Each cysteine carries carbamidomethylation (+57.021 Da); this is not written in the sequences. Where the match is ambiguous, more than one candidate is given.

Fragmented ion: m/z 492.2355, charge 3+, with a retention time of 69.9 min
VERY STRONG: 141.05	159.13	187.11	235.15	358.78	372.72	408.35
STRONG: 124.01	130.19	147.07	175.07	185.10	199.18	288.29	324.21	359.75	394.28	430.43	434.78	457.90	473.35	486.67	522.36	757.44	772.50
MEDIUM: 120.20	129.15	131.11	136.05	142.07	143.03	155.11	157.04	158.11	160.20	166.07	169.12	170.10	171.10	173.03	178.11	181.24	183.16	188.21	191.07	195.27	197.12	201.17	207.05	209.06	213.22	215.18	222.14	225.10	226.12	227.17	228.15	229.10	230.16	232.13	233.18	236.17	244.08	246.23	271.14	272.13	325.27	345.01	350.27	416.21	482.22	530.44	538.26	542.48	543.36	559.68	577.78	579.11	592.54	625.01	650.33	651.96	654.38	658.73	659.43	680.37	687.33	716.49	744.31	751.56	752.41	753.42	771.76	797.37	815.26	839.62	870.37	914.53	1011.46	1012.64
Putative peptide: DATSVSVQDGPWGR (99%)
Modified residues: none | Formula: C62H95N19O23 | Monoisotopic mass: 1473.6848 Da | Mass error: -0.1 ppm | Share of listed intensity explained: 23% | Backbone bonds with an ion: 8 of 13 | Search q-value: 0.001 | Precursor neutral mass: 1473.685 Da | Stretches of unproven order: S4-S6, D9-W12
Annotated peaks: 159.13 = immonium W | 169.12 = b2-H2O | 175.07 = y1 | 187.11 = b2 | 232.13 = y2 | 288.29 = b3 | 408.35 = y7^2 | 457.90 = y8^2 | 680.37 = y13^2 | 687.33 = y6 | 797.37 = y7-H2O | 914.53 = y8

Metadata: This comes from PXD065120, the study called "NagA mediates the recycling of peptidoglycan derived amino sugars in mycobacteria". Organism(s): Mycolicibacterium smegmatis. Conditions of this sample: material: whole cells; medium: Middlebrook 7H9; time: mid-exponential phase (OD600 0.8); genotype: nagA deletion mutant. The proteins were cleaved with trypsin. MS instrument: Orbitrap Fusion. Low-resolution MS/MS; allow 0.5 m/z on fragment masses.